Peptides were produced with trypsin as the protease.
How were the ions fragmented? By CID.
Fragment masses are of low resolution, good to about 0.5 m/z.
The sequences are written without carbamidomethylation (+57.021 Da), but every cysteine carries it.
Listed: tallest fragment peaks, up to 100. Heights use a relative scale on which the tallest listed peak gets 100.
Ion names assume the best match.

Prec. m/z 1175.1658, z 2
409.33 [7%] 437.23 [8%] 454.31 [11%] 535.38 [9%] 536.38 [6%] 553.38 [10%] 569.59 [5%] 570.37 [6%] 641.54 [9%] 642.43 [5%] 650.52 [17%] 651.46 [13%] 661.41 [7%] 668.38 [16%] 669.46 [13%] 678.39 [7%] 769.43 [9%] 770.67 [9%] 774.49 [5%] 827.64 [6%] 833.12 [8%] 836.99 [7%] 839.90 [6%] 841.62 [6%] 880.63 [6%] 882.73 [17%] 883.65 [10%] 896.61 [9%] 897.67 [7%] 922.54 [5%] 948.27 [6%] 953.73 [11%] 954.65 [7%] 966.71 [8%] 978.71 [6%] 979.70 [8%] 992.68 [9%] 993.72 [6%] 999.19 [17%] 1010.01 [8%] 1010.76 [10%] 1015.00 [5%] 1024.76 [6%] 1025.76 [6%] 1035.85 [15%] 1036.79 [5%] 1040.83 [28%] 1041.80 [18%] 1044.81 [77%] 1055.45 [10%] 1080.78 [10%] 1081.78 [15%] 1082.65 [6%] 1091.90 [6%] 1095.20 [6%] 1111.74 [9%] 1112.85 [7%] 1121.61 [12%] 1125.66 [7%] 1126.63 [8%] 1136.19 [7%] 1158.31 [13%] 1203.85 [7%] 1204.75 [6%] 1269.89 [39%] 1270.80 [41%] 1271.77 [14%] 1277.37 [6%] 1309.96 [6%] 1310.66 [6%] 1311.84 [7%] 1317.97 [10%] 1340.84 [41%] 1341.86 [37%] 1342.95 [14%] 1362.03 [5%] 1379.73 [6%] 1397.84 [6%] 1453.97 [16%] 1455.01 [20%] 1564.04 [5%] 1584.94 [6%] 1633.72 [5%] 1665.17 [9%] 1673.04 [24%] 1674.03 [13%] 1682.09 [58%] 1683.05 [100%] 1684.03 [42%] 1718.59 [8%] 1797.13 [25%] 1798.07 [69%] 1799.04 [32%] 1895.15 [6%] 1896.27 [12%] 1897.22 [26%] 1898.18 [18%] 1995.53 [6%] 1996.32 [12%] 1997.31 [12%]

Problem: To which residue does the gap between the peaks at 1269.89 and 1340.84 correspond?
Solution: A residue mass of 71.04, that of alanine (A), matches the observed gap of 70.95.

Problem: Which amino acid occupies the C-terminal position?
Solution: Lysine [K].

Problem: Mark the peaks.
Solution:
569.59 y5
882.73 y8
953.73 y9
1040.83 y10
1111.74 y11
1269.89 y13
1340.84 y14
1453.97 y15
1584.94 y16
1682.09 y17
841.62 y17²⁺
1797.13 y18
1896.27 y19
454.31 b4
553.38 b5
896.61 b8
1080.78 b10
1309.96 b13
535.38 b5-H2O
650.52 b6-H2O
992.68 b9-NH3
1564.04 b16-NH3
883.65 y8 M+1
897.67 b8 M+1
954.65 y9 M+1
993.72 b9-NH3 M+1
1041.80 y10 M+1
1112.85 y11 M+1
1341.86 y14 M+1

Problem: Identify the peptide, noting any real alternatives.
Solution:
#1 QIIVVDPMLATGASAIEAITSLK(+8) [99%]

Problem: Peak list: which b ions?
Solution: b4, b5, b8, b10 and b13.

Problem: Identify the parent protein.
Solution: Uracil phosphoribosyltransferase (upp, A6QIV6), residues 126 to 148.

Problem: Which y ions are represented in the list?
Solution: y5, y8, y9, y10, y11, y13, y14, y15, y16, y17, y18 and y19.

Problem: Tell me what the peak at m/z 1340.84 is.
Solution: The ion y14 gives the peak at m/z 1340.84; it corresponds to the last 14 residues (ATGASAIEAITSLK), charge 1+.